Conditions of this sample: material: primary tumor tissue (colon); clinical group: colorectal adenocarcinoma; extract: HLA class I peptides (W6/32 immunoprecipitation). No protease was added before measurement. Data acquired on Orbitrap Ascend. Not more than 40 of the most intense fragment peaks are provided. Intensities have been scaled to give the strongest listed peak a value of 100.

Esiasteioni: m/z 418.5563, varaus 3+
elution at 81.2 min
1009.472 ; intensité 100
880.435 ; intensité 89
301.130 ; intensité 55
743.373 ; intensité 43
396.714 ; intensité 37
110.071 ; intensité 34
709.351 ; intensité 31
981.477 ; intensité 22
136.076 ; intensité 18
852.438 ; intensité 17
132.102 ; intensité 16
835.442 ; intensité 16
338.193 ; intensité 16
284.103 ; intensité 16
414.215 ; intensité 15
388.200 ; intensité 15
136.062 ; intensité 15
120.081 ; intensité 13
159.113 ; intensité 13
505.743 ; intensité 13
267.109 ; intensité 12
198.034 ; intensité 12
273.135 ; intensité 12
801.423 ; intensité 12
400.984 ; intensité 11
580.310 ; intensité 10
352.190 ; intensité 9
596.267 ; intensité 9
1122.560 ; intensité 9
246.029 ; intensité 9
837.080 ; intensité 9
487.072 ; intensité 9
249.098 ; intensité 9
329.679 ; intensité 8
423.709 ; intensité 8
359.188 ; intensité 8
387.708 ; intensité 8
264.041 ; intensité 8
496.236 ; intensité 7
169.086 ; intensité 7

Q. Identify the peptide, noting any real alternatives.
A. YHISLEHEIL
Posterior probability: 0.99

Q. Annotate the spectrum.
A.
ion	m/z
y1+	132.10
b2+	301.13
b3+	414.22
b6+	743.37
b7+	880.44
b8+	1009.47
b9+	1122.56
b8-H2O++	496.24
a2+	273.14
a7+	852.44
a8+	981.48
int. EH-H2O	249.10
int. EH	267.11
immonium H	110.07
immonium Y	136.08